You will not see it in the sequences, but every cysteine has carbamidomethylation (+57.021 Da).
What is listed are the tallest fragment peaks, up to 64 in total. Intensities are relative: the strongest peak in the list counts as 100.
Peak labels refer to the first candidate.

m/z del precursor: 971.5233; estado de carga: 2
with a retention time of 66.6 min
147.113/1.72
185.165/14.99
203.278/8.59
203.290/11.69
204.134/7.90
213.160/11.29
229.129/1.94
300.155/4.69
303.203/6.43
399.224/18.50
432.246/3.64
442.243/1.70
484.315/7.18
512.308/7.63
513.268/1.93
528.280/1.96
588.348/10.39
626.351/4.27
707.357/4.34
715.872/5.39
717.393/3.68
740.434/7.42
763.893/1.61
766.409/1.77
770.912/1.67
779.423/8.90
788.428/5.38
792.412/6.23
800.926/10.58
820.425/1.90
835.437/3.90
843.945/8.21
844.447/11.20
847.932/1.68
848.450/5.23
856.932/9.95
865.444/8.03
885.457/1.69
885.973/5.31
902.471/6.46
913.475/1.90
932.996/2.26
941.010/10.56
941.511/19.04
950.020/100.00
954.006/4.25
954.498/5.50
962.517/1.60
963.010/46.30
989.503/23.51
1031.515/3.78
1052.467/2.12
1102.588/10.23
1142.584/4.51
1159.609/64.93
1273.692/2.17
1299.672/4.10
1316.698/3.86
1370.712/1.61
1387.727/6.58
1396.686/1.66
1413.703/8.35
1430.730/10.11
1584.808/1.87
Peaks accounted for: {"y1": 147.11, "y2": 204.13, "y3": 303.20, "y4": 432.25, "y5": 588.35, "y6": 717.39, "y7": 788.43, "y8": 902.47, "y9": 989.50, "y10": 1102.59, "y11": 1159.61, "y12": 1316.70, "y13": 1430.73, "y13(2+)": 715.87, "y15(2+)": 800.93, "y16(2+)": 865.44, "b2": 213.16, "b4": 399.22, "b5": 512.31, "b6": 626.35, "b15(2+)": 820.43, "y11-NH3": 1142.58, "y12-NH3": 1299.67, "y13-NH3": 1413.70, "y13-NH3(2+)": 707.36, "y15-NH3(2+)": 792.41, "y16-NH3(2+)": 856.93, "y17-NH3(2+)": 913.48, "b7-NH3": 766.41, "a2": 185.17, "a5": 484.32, "prec-H2O(2+)": 962.52, "prec-NH3(2+)": 963.01, "internal IEG": 300.16, "internal GINR[Deamidated]": 442.24}
Proposed peptide: VIEGINR[Deamidated]GLSNAEREVGK [secure]
Modified residues: citrullination on R7; Formula: C81H140N26O29; Mass error: +2.1 ppm; Matched intensity: 58%; Source protein: Suprabasin (SBSN, Q6UWP8); Residues: 32-49; Protein's organism: Homo sapiens; Order not shown by the fragments: V1-I2

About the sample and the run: The material is from Homo sapiens. Recorded for this sample: material: saliva; clinical group: healthy. Protease for the digest: trypsin. MS/MS fragmentation: HCD.